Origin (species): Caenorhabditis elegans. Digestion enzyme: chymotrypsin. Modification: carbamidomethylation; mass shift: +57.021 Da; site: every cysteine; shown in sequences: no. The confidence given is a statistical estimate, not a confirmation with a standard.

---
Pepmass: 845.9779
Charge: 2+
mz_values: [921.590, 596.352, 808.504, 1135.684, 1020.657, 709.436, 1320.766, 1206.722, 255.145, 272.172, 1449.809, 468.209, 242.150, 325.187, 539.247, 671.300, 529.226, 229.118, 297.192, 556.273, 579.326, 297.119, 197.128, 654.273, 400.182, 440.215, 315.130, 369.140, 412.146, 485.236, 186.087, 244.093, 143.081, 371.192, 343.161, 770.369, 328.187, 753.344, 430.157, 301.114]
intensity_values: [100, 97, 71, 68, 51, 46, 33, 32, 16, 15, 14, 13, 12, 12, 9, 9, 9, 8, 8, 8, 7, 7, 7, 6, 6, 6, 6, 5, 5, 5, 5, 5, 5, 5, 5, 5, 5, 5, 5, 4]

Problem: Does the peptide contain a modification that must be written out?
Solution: No.

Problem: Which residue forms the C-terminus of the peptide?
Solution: Arginine (R).

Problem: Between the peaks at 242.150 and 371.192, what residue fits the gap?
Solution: The interval measures 129.042 and matches glutamate (E), residue mass 129.043.

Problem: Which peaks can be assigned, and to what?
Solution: 272.172: y2, 596.352: y6, 709.436: y7, 808.504: y8, 921.590: y9, 1020.657: y10, 1135.684: y11, 1206.722: y12, 1320.766: y13, 1449.809: y14, 143.081: b2, 242.150: b3, 371.192: b4, 485.236: b5, 556.273: b6, 671.300: b7, 770.369: b8, 255.145: y2-NH3, 579.326: y6-NH3, 468.209: b5-NH3, 539.247: b6-NH3, 654.273: b7-NH3, 753.344: b8-NH3, 186.087: internal NA, 197.128: internal VP, 229.118: internal VE, 244.093: internal EN, 297.119: internal ENA-H2O, 301.114: internal NAD, 315.130: internal ENA, 325.187: internal PAGV, 328.187: internal DVI, 343.161: internal VEN, 400.182: internal NADV, 430.157: internal ENAD

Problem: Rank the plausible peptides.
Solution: AAVENADVIVIPAGVPR - 0.99

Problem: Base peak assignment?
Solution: m/z 921.590 represents y9, namely the last 9 residues (IVIPAGVPR), charge 1+.